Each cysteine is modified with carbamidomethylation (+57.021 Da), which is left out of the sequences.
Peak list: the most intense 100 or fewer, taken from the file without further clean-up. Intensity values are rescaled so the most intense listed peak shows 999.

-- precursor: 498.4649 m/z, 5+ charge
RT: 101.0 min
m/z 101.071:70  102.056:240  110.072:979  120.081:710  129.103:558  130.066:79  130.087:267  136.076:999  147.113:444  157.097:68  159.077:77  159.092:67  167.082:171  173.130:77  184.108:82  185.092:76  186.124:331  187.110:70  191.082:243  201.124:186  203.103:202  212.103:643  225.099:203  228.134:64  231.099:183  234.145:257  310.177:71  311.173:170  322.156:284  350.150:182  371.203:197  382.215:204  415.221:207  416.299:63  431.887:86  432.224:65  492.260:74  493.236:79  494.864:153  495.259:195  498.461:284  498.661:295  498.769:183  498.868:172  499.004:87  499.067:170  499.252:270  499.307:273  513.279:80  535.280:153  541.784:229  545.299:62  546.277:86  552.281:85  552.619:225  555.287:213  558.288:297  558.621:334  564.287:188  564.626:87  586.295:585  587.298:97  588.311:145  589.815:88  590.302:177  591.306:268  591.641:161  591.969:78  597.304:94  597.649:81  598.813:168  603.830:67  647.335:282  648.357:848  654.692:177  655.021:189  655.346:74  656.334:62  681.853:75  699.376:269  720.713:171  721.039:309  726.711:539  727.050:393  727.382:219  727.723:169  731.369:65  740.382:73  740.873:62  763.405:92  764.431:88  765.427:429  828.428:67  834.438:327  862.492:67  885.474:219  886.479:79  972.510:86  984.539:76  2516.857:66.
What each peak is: 147.113 y1 | 234.145 y2 | 371.203 y3 | 586.295 y5 | 699.376 y6 | 885.474 y8 | 972.510 y9 | 555.287 y10 2+ | 598.813 y11 2+ | 647.335 y12 2+ | 431.887 y12 3+ | 654.692 y19 3+ | 726.711 y21 3+ | 212.103 b2 | 311.173 b3 | 513.279 b10 2+ | 541.784 b11 2+ | 535.280 b16 3+ | 564.287 b17 3+ | 597.304 b18 3+ | 129.103 y1-H2O | 130.087 y1-NH3 | 546.277 y10-H2O 2+ | 590.302 y11-NH3 2+ | 589.815 b12-NH3 2+ | 681.853 b14-NH3 2+ | 184.108 a2 | 494.864 precursor-H2O 5+ | 498.461 precursor 5+ | 101.071 Q immonium | 102.056 E immonium | 110.072 H immonium | 432.224 y12 3+ iso1 | 498.661 precursor 5+ iso1 | 564.626 b17 3+ iso1 | 587.298 y5 iso1 | 655.021 y19 3+ iso1 | 727.050 y21 3+ iso1 | 727.382 y21 3+ iso2 | 727.723 y21 3+ iso3 | 886.479 y8 iso1
Candidate sequences: {"PNVSEALRSAGLPSHSSVISQHSK": "99%"}
Mods: none
Chemical formula: C105H174N34O36
Monoisotopic mass: 2487.2830 Da
Intensity explained: 47%
Bonds covered: 16 of 23
Protein match: Alpha-ketoglutarate dehydrogenase component 4 (KGD4, P82909)
Taxon: Homo sapiens
Residues whose order the peaks leave open: P1-N2, S4-E5, A6-A10, S20-Q21

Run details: organism=Homo sapiens. Sample conditions: method: Q Exactive, LC-MS/MS. Peptides were produced with trypsin as the protease. Fragmentation = HCD.